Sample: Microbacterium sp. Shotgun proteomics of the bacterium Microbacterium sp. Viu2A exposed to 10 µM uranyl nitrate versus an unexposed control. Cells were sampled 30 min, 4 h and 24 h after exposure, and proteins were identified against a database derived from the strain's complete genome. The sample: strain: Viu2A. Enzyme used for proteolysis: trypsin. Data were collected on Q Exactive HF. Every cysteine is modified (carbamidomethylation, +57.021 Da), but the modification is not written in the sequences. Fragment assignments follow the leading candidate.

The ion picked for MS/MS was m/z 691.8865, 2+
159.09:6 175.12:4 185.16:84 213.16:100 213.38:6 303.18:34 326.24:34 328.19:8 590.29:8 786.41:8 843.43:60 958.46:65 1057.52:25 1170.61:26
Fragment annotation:
- 175.12: y1
- 303.18: y3
- 590.29: y6
- 786.41: y8
- 843.43: y9
- 958.46: y10
- 1057.52: y11
- 1170.61: y12
- 213.16: b2
- 326.24: b3
- 185.16: a2
- 328.19: internal LVD
Rank 1: IVLVDGPVTADGAR, probability 99%
Chemical formula: C60H103N17O20
Mass error: +1.4 ppm
Bonds covered: 8 of 13
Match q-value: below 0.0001
Protein match: 2,3,4,5-tetrahydropyridine-2,6-dicarboxylate N-succinyltransferase (dapD, A0AAD3ZZT7)
Stretches of unproven order: I1-V2, P7-V8, T9-D11, G12-A13